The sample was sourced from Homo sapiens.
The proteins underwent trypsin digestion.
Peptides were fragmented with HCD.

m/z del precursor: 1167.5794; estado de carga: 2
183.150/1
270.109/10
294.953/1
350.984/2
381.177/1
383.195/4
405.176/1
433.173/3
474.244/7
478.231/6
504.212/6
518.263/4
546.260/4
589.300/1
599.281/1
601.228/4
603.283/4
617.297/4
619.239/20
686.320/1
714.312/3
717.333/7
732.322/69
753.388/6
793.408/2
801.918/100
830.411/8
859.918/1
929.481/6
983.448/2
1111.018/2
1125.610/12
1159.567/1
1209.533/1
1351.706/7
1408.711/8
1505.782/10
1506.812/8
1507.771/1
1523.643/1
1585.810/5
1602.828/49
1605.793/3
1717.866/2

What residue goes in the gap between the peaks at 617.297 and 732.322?
Taking the difference yields 115.025, in agreement with aspartate (D), residue mass 115.027.

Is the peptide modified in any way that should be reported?
Nope.

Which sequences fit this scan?
LPGDYADPPGPEPVVLNEGNQR [99%]

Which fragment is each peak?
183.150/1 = a2
270.109/10 = internal PGD
294.953/1 = n/a
350.984/2 = n/a
381.177/1 = internal ADPP
383.195/4 = b4
405.176/1 = n/a
433.173/3 = internal PGDY
474.244/7 = y4
478.231/6 = internal PPGPE
504.212/6 = internal PGDYA
518.263/4 = a5
546.260/4 = b5
589.300/1 = a6
599.281/1 = b6-H2O
601.228/4 = n/a
603.283/4 = y5
617.297/4 = b6
619.239/20 = internal PGDYAD
686.320/1 = n/a
714.312/3 = b7-H2O
717.333/7 = y6
732.322/69 = b7
753.388/6 = y14^2+
793.408/2 = y15-NH3^2+
801.918/100 = y15^2+
830.411/8 = y7
859.918/1 = n/a
929.481/6 = y8
983.448/2 = b10
1111.018/2 = y21^2+
1125.610/12 = y10
1159.567/1 = n/a
1209.533/1 = b12
1351.706/7 = y12
1408.711/8 = y13
1505.782/10 = y14
1506.812/8 = n/a
1507.771/1 = n/a
1523.643/1 = n/a
1585.810/5 = y15-NH3
1602.828/49 = y15
1605.793/3 = n/a
1717.866/2 = y16

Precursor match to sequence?
Calc. m/z 1167.5717, error +6.6 ppm.